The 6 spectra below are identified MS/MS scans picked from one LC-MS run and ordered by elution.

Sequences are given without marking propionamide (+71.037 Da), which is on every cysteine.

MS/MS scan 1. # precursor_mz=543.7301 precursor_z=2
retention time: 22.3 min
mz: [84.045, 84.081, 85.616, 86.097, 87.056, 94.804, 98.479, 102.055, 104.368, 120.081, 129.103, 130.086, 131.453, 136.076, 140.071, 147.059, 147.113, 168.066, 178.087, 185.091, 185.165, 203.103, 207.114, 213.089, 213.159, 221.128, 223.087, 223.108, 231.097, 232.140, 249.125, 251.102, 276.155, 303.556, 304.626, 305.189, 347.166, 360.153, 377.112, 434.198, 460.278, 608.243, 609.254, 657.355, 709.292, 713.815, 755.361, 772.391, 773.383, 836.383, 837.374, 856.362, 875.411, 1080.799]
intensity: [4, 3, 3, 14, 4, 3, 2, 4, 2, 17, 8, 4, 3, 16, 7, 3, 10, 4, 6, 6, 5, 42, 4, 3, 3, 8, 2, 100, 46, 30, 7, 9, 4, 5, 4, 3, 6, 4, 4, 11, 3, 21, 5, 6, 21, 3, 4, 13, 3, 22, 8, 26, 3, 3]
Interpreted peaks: 232.140 (y2); 347.166 (y3); 434.198 (y4); 608.243 (y5); 304.626 (y5^2); 709.292 (y6); 856.362 (y7); 231.097 (b2); 213.089 (b2-18); 360.153 (b3-18); 203.103 (a2); 221.128 (int FT-28); 249.125 (int FT); 377.112 (int CSN[+0.9840]); 84.045 (imm E-18); 102.055 (imm E); 120.081 (imm F)
Proposed sequence: TEFTCSN[+0.9840]GR - high
Explained intensity: 46%

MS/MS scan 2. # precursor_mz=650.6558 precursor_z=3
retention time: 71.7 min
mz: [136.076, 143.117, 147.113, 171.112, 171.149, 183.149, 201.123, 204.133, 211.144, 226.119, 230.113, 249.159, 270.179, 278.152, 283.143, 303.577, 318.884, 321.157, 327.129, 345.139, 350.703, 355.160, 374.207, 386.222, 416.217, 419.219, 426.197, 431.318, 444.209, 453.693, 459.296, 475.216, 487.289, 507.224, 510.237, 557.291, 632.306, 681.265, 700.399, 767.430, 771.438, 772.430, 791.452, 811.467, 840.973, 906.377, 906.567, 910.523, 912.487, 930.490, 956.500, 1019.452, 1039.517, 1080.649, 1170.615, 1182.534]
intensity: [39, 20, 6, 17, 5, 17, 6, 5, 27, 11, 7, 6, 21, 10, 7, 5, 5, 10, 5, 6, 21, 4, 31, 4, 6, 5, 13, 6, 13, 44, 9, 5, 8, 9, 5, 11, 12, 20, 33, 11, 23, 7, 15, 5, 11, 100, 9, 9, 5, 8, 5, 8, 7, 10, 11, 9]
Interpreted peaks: 147.113 (y1); 321.157 (y2); 507.224 (y4); 681.265 (y5); 906.377 (y7); 453.693 (y7^2); 1019.452 (y8); 510.237 (y8^2); 1182.534 (y9); 345.139 (b4); 444.209 (b5); 557.291 (b6); 767.430 (b8); 930.490 (b9); 327.129 (b4-18); 426.197 (b5-18); 912.487 (b9-18); 183.149 (int IP-28); 201.123 (int TV); 211.144 (int IP); 226.119 (int PQ); 374.207 (int PLY); 487.289 (int IPLY); 136.076 (imm Y)
Proposed sequence: AGDTVIPLYIPQCGECK selected as M+1 - high
Explained intensity: 56%

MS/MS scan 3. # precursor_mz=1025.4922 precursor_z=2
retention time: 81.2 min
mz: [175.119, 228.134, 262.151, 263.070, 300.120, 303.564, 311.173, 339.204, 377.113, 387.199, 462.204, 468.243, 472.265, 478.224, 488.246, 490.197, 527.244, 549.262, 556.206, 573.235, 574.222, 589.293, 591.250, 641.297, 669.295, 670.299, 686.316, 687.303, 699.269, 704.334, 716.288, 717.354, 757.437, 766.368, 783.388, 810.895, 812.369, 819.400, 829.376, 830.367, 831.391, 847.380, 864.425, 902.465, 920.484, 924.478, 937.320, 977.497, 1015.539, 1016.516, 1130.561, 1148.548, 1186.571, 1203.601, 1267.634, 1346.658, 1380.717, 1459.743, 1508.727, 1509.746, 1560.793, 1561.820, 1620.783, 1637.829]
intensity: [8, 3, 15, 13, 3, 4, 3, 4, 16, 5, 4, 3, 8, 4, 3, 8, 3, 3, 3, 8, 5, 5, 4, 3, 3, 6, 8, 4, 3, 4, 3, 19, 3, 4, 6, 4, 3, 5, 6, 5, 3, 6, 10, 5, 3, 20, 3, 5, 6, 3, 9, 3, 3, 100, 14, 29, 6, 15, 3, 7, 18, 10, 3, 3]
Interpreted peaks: 175.119 (y1); 262.151 (y2); 478.224 (y4); 549.262 (y5); 717.354 (y7); 864.425 (y8); 977.497 (y9); 1203.601 (y11); 1346.658 (y12); 1459.743 (y13); 1560.793 (y14); 263.070 (b2); 377.113 (b3); 490.197 (b4); 591.250 (b5); 704.334 (b6); 847.380 (b7); 1186.571 (b10); 527.244 (b5-64); 573.235 (b5-18); 574.222 (b5-17); 686.316 (b6-18); 687.303 (b6-17); 783.388 (b7-64); 829.376 (b7-18); 830.367 (b7-17); 462.204 (a4); 228.134 (int NL)
Proposed sequence: DM[+15.9949]NLTLE[+14.0157]PEIFPAATDSR - fairly high
Explained intensity: 65%

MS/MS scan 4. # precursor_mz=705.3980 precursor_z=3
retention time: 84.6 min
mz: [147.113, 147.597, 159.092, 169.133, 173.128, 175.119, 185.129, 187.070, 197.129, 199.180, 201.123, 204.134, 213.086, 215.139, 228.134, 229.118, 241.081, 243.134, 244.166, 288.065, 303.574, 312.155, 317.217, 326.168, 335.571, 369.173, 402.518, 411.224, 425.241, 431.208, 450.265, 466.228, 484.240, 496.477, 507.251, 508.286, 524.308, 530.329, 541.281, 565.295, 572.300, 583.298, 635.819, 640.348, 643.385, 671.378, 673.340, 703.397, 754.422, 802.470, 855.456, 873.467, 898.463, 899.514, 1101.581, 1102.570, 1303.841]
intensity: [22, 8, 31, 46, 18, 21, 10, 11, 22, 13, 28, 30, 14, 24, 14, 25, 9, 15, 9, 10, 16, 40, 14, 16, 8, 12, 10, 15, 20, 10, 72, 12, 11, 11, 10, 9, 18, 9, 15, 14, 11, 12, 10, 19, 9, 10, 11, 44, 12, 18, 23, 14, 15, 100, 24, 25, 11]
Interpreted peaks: 147.113 (y1); 204.134 (y2); 317.217 (y3); 703.397 (y7); 802.470 (y8); 899.514 (y9); 450.265 (y9^2); 197.129 (b2); 312.155 (b3); 411.224 (b4); 524.308 (b5); 671.378 (b6); 873.467 (b8); 1101.581 (b10); 754.422 (b7-18); 855.456 (b8-18); 169.133 (a2); 643.385 (a6); 173.128 (int TV-28); 187.070 (int DA); 201.123 (int TV); 213.086 (int PD); 215.139 (int TI); 229.118 (int ID); 326.168 (int DLP); 425.241 (int PDVL); 484.240 (int PVDAT)
Proposed sequence: VPDVLFTTIDLPVDATVIGK selected as M+1 - high
Explained intensity: 64%

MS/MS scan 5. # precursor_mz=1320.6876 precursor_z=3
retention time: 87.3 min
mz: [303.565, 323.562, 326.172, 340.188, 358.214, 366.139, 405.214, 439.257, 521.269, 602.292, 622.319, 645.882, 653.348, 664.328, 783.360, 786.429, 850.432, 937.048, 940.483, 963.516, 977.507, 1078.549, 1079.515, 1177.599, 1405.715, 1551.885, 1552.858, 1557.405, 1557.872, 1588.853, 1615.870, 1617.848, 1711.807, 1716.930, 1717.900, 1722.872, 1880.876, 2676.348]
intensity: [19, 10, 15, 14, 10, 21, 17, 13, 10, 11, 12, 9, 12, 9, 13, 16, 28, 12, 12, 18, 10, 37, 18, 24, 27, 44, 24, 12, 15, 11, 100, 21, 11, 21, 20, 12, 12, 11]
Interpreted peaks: 664.328 (y6); 850.432 (y8); 963.516 (y9); 1078.549 (y10); 1177.599 (y11); 1405.715 (y13); 1615.870 (y15); 1716.930 (y16); 940.483 (y17^2); 1588.853 (y30^2); 405.214 (b3); 783.360 (b6); 1722.872 (b16); 786.429 (y8-64); 602.292 (b5-18); 1079.515 (b10-18); 326.172 (int PID); 340.188 (int PEL); 358.214 (int PLF); 439.257 (int PIDL); 622.319 (int PLFYT); 653.348 (int PIDLVD)
Proposed sequence: YIQSQYGASVSAKPELPLFYTPIDLVDISVEM[+15.9949]AGLK selected as M+1 - fairly high
Explained intensity: 63%

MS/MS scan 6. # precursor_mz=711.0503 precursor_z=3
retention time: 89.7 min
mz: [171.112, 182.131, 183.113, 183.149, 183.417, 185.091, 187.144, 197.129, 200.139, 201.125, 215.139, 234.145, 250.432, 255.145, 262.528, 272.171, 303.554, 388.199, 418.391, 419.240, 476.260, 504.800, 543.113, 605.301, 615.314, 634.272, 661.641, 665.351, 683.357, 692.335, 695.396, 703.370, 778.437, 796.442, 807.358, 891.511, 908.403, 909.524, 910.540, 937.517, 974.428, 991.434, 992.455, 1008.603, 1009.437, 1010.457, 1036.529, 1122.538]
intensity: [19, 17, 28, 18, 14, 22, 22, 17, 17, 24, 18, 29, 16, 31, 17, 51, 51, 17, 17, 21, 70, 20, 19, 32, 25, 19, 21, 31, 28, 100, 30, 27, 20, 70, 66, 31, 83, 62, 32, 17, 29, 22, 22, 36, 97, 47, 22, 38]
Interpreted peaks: 272.171 (y2); 419.240 (y3); 476.260 (y4); 605.301 (y5); 692.335 (y6); 807.358 (y7); 908.403 (y8); 1122.538 (y10); 683.357 (b6); 796.442 (b7); 909.524 (b8); 1008.603 (b9); 255.145 (y2-17); 991.434 (y9-18); 665.351 (b6-18); 778.437 (b7-18); 891.511 (b8-18); 171.112 (a2); 187.144 (int LT-28); 197.129 (int LT-18); 215.139 (int LT); 695.396 (int PLEELL)
Proposed sequence: TPLEELLLVLTTDSEGFPR selected as M+1 - high
Explained intensity: 57%

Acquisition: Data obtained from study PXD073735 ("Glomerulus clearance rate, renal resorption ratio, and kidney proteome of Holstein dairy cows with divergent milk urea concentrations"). The biological material was derived from Bos taurus. Conditions of this sample: strain: German Holstein; material: kidney cortex and medulla; medium: total mixed ration, 15% crude protein. Proteolytic enzyme: trypsin. MS instrument: Q Exactive HF.